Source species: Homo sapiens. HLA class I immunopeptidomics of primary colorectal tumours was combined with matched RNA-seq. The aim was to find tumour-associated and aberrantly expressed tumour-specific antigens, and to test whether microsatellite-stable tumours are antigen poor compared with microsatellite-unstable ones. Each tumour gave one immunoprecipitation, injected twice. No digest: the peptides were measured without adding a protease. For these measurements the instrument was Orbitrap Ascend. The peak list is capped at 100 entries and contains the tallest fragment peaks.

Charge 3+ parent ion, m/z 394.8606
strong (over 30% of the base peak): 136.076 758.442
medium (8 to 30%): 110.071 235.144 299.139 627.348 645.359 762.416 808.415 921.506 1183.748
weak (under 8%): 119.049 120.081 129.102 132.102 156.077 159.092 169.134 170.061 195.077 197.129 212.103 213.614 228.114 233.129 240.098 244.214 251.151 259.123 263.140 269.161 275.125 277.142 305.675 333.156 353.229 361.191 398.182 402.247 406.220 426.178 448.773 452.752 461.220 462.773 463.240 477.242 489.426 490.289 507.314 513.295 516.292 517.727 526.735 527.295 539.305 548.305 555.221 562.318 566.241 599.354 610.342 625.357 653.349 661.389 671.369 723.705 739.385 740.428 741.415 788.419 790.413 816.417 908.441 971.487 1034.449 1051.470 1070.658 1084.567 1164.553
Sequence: QEWEAHRNL
Assignment confidence: high, 90%
Modified residues: none; Calculated monoisotopic mass: 1181.5578 Da; Precursor error: +1.9 ppm; Matched intensity: 13%; Backbone bonds with an ion: 6 of 8; Taxon: Homo sapiens; Precursor neutral mass: 1181.560 Da; Residues the ladder does not order: Q1-E2, R7-N8
Peak labels: 132.102 y1 | 402.247 y3 | 539.305 y4 | 610.342 y5 | 305.675 y5²⁺ | 739.385 y6 | 463.240 y7²⁺ | 1051.470 b8 | 361.191 y6-H2O²⁺ | 908.441 y7-NH3 | 240.098 b2-H2O | 426.178 b3-H2O | 555.221 b4-H2O | 1034.449 b8-NH3 | 517.727 b8-NH3²⁺ | 110.071 immonium H | 159.092 immonium W